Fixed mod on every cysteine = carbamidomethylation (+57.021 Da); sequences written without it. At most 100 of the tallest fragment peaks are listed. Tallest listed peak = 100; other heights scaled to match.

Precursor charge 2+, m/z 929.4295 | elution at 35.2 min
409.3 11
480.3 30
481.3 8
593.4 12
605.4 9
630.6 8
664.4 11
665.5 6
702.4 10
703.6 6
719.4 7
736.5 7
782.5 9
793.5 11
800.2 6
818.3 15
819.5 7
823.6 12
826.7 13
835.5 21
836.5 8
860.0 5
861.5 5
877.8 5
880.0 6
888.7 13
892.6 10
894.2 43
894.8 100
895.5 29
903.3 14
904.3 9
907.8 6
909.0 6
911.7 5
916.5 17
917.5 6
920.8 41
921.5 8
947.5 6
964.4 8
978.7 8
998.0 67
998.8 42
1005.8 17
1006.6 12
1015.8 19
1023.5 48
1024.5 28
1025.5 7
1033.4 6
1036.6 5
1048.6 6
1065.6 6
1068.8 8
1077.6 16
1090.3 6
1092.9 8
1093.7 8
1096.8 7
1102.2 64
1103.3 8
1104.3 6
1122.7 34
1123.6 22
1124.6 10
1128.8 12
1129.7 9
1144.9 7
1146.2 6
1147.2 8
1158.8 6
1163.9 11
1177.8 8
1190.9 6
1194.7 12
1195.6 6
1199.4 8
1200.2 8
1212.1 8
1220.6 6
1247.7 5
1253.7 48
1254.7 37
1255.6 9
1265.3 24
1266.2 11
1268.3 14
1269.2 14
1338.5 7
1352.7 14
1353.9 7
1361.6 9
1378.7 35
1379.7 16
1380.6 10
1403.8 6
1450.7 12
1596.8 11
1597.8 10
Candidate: FNDEVMVETEAIAFDK
Match probability: 99%
Other contenders: -
Mods: none | Theoretical neutral mass: 1856.8502 Da | Error: -3.1 ppm | Cleavages seen: 10 of 15 | Observed mass: 1856.844 Da
What each peak is: 409.3 -> y3; 480.3 -> y4; 481.3 -> y4+i; 593.4 -> y5; 605.4 -> b5; 664.4 -> y6; 665.5 -> y6+i; 719.4 -> b6-NH3; 736.5 -> b6; 793.5 -> y7; 818.3 -> b7-NH3; 819.5 -> b7-NH3+i; 835.5 -> b7; 836.5 -> b7+i; 894.8 -> y8; 920.8 -> p-H2O²⁺; 947.5 -> b8-NH3; 964.4 -> b8; 1023.5 -> y9; 1024.5 -> y9+i; 1065.6 -> b9; 1122.7 -> y10; 1123.6 -> y10+i; 1194.7 -> b10; 1195.6 -> b10+i; 1247.7 -> b11-H2O; 1253.7 -> y11; 1254.7 -> y11+i; 1352.7 -> y12; 1353.9 -> y12+i; 1361.6 -> b12-NH3; 1378.7 -> b12; 1379.7 -> b12+i; 1596.8 -> y14 or b14

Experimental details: Organism(s): Eubacterium limosum. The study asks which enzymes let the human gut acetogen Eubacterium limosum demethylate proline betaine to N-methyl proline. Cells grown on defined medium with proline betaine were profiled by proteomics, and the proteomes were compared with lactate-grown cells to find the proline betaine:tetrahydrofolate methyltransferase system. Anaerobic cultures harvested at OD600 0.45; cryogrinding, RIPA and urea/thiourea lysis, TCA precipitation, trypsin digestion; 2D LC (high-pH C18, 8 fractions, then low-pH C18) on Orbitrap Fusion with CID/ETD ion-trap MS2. The sample: strain: ATCC 8486; material: cells; medium: defined medium with 50 mM proline betaine; treatment: growth substrate proline betaine. Proteolytic enzyme: trypsin. Data were collected on Orbitrap Fusion. The fragment scans are low resolution (about ±0.5 m/z).